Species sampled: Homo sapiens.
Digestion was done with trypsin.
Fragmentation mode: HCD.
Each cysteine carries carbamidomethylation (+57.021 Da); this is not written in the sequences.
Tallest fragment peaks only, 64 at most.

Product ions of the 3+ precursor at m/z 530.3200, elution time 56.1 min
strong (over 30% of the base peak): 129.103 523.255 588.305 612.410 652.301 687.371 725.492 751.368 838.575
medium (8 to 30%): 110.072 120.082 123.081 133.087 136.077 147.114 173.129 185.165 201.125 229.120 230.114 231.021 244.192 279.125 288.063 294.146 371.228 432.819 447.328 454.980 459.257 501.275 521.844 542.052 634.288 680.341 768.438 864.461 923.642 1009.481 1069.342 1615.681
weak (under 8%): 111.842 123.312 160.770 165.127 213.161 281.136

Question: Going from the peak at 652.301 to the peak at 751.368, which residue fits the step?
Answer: The gap is 99.067, which matches valine (V), residue mass 99.068.

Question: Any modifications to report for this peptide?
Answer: Yes. Reportable: oxidation on M13.

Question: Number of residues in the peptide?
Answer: Number of residues: 14.

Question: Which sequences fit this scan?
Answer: {"IKSLVALLVETQM[Oxidation]K": "99%"}

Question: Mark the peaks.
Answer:
725.492 b7
652.301 y5
751.368 y6
129.103 y1-H2O
523.255 y4
838.575 b8
687.371 y6-CH4SO
612.410 b6
864.461 y7
173.129 SL-CO internal
634.288 y5-H2O
185.165 LV-CO internal
201.125 SL internal
230.114 TQ internal
371.228 SLVA internal
294.146 y2
459.257 y4-CH4SO
147.114 y1
229.120 VE internal
213.161 LV internal

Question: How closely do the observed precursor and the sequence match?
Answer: Computed m/z 530.3163, giving +7.0 ppm error.

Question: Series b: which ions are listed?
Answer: b6, b7 and b8.

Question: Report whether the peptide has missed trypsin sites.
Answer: missed=1; after K2.